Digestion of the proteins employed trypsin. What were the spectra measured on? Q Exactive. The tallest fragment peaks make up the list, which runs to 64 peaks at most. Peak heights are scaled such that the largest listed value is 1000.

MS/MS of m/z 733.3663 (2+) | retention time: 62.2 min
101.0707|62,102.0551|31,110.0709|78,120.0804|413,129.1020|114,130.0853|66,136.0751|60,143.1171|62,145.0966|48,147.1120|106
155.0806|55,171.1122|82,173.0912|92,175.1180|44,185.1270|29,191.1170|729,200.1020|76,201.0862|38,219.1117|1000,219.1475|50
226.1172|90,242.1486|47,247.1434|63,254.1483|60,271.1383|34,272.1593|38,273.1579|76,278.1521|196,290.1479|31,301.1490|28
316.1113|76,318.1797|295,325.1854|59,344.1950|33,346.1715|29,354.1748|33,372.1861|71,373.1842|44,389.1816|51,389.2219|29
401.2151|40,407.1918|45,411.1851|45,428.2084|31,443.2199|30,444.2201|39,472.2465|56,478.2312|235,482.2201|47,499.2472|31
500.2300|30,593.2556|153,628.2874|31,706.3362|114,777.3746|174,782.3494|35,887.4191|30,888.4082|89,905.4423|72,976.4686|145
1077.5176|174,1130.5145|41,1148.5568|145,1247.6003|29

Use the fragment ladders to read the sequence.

The 2+ precursor ion, m/z 733.3663, has neutral mass 1464.718 Da.

For the y series, read from the C-terminus and start from water plus a proton (19.018):
y1 147.1120: +128.0942 = K
y2 278.1521: +131.0401 = M
y3 407.1918: +129.0397 = E
y4 478.2312: +71.0394 = A
y5 593.2556: +115.0244 = D
y6 706.3362: +113.0806 = L/I
y7 777.3746: +71.0384 = A
y8 905.4423: +128.0677 = Q
y9 976.4686: +71.0263 = A
y10 1077.5176: +101.0490 = T
y11 1148.5568: +71.0392 = A
Step from the last y ion to MH+: 317.17 = a gap (residues unknown)

b series, read from the N-terminus, beginning at a proton (1.007):
b2 219.1117: +218.1044 = a gap that fits A + F (order open)
b3 318.1797: +99.0680 = V
b4 389.2219: +71.0422 = A

Combined: <gap 218.1044>VATAQALDAEMK. These steps give only the mass of each gap. L is written for L/I.

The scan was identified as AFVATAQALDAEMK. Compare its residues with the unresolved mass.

218.1044 Da is AF, whose residues add up to 218.106.
Its calculated mass is 1464.728 Da, and the precursor gives 1464.718.

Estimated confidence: 99%
Assignments:
y1: 147.1120
y2: 278.1521
y3: 407.1918
y4: 478.2312
y5: 593.2556
y6: 706.3362
y7: 777.3746
y8: 905.4423
y9: 976.4686
y10: 1077.5176
y11: 1148.5568
b2: 219.1117
b3: 318.1797
b4: 389.2219
y1-H2O: 129.1020
y1-NH3: 130.0853
y3-H2O: 389.1816
y8-H2O: 887.4191
y8-NH3: 888.4082
y8-H2O^2+: 444.2201
b5-H2O: 472.2465
a2: 191.1170
int(VA-CO): 143.1171
int(AT-CO): 145.0966
int(AT-H2O): 155.0806
int(VA): 171.1122
int(AT): 173.0912
int(AL): 185.1270
int(AQ): 200.1020
int(AE): 201.0862
int(FV-CO): 219.1475
int(FV): 247.1434
int(VAT-H2O): 254.1483
int(AQA): 271.1383
int(VAT): 272.1593
int(TAQ): 301.1490
int(DAE): 316.1113
int(ATAQ): 372.1861
int(QALD): 428.2084
immonium Q: 101.0707
immonium E: 102.0551
immonium F: 120.0804